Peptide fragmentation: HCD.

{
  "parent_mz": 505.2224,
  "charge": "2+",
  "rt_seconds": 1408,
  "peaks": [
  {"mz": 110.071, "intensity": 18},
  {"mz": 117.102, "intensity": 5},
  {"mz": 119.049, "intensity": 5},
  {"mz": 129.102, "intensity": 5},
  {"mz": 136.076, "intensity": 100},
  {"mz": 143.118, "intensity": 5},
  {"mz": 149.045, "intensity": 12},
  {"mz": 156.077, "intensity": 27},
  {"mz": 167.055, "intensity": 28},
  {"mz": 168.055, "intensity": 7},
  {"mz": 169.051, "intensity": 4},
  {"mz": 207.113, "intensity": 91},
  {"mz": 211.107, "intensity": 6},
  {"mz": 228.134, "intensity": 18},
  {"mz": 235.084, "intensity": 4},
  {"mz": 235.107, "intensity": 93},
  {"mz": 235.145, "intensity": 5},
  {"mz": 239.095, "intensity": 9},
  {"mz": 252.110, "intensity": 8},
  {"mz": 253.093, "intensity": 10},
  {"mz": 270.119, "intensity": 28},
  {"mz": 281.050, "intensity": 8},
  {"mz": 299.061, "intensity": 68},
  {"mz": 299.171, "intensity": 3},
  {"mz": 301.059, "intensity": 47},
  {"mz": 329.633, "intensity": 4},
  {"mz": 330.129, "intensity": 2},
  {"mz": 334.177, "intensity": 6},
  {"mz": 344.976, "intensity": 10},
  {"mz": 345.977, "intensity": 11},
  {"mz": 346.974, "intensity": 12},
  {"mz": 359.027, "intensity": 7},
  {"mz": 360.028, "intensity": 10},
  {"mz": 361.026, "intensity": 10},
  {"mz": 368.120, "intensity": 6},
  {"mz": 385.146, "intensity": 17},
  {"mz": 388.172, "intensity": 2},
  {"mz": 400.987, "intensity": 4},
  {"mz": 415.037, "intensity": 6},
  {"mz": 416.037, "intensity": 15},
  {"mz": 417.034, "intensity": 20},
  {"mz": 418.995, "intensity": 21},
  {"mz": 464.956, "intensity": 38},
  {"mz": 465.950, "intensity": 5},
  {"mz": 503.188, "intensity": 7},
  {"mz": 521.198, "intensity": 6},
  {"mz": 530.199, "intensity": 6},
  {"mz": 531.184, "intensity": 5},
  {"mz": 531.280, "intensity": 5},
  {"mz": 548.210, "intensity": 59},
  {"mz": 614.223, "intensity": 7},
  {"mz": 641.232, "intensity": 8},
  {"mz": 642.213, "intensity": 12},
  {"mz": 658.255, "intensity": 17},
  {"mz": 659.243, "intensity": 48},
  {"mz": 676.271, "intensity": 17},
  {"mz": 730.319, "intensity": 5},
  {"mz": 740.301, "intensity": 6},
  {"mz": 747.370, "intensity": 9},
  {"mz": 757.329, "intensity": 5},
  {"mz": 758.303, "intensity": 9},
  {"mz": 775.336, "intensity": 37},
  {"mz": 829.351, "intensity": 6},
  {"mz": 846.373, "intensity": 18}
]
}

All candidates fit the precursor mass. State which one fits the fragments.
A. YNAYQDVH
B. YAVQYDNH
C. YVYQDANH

Answer: B
Series b and y, matched ions: 2 for A, 10 for B and 3 for C.

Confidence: very strong
Ions assigned: immonium Y at 136.076; b2 at 235.107; a2 at 207.113; y4 at 548.210; y5-NH3 at 659.243; y6 at 775.336; y2 at 270.119; y1 at 156.077; int VQ at 228.134; immonium H at 110.071; y7 at 846.373; y3 at 385.146; y5-H2O at 658.255; y5 at 676.271; y2-NH3 at 253.093; y6-NH3 at 758.303; y2-H2O at 252.110; b3 at 334.177; y4-H2O at 530.199; y7-NH3 at 829.351; y3-NH3 at 368.120; int QYDN at 521.198; y4-NH3 at 531.184; y6-H2O at 757.329; y5-H2O^2 at 329.633; int AVQ at 299.171; y6^2 at 388.172